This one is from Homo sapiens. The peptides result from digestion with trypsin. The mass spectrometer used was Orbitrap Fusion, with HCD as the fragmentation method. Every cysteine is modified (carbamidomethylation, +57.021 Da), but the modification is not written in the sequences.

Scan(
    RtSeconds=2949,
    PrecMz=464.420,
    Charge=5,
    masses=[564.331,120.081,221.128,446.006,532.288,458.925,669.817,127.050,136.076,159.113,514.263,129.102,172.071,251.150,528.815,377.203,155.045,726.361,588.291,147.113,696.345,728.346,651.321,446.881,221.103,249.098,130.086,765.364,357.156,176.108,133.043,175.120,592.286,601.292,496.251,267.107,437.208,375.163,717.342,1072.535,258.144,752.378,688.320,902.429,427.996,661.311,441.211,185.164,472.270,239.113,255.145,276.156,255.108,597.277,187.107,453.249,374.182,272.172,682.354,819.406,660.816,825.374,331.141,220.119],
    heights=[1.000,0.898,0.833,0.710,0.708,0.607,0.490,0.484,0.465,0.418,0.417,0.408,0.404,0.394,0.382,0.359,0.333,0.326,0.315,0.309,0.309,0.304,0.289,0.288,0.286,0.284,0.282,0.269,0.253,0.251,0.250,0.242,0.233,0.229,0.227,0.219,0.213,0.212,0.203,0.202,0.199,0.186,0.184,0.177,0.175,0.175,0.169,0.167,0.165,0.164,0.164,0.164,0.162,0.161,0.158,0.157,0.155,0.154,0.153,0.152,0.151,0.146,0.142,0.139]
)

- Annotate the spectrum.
  - y(1) +K, 147.113
- y(2) +E, 276.156
- y(3) +T, 377.203
- y(4) +H, 514.263
- y(5) +H, 651.321
- y(6) +N, 765.364
- y(7) +H, 902.429
- y(9) +GL, 1072.535
- y(10)++ +E, 601.292
- y(11)++ +H, 669.817
- y(11)+++, 446.881
- y(12)++ +L, 726.361
- y(14)++ +SV, 819.406
- b(2) +GN, 172.071
- y(1)-H2O, 129.102
- y(1)-NH3, 130.086
- y(2)-H2O, 258.144
- y(4)-H2O, 496.251
- y(6)-H2O++, 374.182
- y(10)-H2O++, 592.286
- y(11)-H2O++, 660.816
- y(11)-NH3++, 661.311
- b(2)-NH3, 155.045
- b(3)-H2O, 255.108
- b(15)-H2O++, 825.374
- immonium F, 120.081
- immonium C(cam), 133.043

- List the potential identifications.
  GNTFTCSVLHEGLHNHHTEK [99%]

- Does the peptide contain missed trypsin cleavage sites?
  No, none.

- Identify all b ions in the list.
  b2.